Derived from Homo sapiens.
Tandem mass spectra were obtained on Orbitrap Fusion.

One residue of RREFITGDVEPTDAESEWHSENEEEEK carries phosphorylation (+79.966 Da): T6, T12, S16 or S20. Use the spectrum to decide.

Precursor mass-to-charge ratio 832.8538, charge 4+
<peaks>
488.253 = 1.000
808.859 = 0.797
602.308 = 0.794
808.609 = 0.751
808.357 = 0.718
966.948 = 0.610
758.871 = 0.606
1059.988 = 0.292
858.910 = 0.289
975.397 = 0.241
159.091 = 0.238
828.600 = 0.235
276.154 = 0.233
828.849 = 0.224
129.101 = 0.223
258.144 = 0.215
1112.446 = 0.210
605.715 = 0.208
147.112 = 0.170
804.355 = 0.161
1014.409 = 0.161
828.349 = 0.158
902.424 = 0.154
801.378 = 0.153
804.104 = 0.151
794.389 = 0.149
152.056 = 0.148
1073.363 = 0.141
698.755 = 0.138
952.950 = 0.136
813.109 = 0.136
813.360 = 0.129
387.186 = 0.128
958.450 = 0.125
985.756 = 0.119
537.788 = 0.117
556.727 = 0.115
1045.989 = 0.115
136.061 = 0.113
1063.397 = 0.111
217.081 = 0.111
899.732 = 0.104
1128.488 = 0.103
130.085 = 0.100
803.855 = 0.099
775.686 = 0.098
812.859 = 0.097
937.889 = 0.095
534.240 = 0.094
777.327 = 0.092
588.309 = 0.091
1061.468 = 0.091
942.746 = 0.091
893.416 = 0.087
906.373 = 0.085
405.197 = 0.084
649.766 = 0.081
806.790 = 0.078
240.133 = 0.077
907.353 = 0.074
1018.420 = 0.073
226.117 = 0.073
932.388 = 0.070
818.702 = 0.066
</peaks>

The modified site is S20, giving RREFITGDVEPTDAESEWHS[Phospho]ENEEEEK. ion(s): y9^2 at 605.715, b17^2 at 966.948 and b18^2 at 1059.988 | fits: S20 | does not fit: S16. Compatible with b13^2 at 758.871, b17^2 at 966.948 and b18^2 at 1059.988: S20. Not compatible: T12. With the modification on S20 there is a fit to b8^2 at 488.253, b10^2 at 602.308 and b17^2 at 966.948; with it on T6 there is not.

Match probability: 99%
Interpreted peaks: 147.11: y1; 276.15: y2; 405.20: y3; 534.24: y4; 777.33: y6; 906.37: y7; 1073.36: y8; 605.72: y9^2; 698.76: y10^2; 806.79: y12^2; 1063.40: y17^2; 488.25: b8^2; 537.79: b9^2; 602.31: b10^2; 758.87: b13^2; 794.39: b14^2; 858.91: b15^2; 902.42: b16^2; 966.95: b17^2; 1059.99: b18^2; 932.39: b23^3; 975.40: b24^3; 1018.42: b25^3; 129.10: y1-H2O; 130.09: y1-NH3; 258.14: y2-H2O; 387.19: y3-H2O; 1112.45: y9-H3PO4; 556.73: y9-H3PO4^2; 649.77: y10-H3PO4^2; 1014.41: y17-H3PO4^2; 893.42: b16-H2O^2; 828.35: prec-H2O^4; 828.60: prec-NH3^4; 217.08: internal TD; 159.09: imm. W; 828.85: prec-NH3^4 isotope